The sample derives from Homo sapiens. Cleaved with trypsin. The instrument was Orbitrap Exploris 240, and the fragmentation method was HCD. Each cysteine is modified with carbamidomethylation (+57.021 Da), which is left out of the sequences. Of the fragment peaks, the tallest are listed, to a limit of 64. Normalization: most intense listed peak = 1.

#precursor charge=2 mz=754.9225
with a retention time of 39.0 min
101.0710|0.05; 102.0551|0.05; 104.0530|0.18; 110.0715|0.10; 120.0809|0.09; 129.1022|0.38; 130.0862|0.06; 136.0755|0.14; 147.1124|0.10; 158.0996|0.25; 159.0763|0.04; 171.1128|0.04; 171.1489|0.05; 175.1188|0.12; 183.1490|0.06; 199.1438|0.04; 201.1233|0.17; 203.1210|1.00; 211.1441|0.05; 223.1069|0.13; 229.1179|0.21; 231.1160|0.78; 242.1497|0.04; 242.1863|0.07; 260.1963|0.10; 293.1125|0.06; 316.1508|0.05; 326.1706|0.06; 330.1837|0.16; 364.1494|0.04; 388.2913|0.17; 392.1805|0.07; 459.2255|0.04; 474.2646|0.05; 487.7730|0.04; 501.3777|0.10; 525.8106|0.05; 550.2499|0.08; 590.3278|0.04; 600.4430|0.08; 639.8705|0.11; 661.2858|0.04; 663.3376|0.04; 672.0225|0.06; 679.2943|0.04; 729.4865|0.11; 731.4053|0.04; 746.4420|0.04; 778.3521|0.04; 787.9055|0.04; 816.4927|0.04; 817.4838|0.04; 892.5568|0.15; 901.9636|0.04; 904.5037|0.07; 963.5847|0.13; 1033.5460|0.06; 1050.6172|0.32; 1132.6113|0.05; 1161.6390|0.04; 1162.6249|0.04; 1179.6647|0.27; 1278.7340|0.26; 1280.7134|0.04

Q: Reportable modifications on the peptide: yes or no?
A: No modification to report.

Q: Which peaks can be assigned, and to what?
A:
  147.11 y1+ +K
  260.20 y2+ +L
  388.29 y3+ +K
  501.38 y4+ +I
  600.44 y5+ +V
  729.49 y6+ +E
  892.56 y7+ +Y
  963.58 y8+ +A
  1050.62 y9+ +S
  525.81 y9++
  1179.66 y10+ +E
  590.33 y10++
  1278.73 y11+ +V
  639.87 y11++
  231.12 b2+ +MV
  330.18 b3+ +V
  459.23 b4+ +E
  129.10 y1-H2O+
  130.09 y1-NH3+
  242.19 y2-H2O+
  1161.64 y10-H2O+
  1162.62 y10-NH3+
  203.12 a2+
  159.08 internal SA
  171.15 internal VV-CO
  199.14 internal VV
  201.12 internal VE-CO
  229.12 internal VE
  293.11 internal YE
  316.15 internal VES
  364.15 internal AYE
  392.18 internal YEV
  102.06 imm(E)
  104.05 imm(M)
  136.08 imm(Y)

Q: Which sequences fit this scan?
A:
1) MVVESAYEVIKLK (very strong)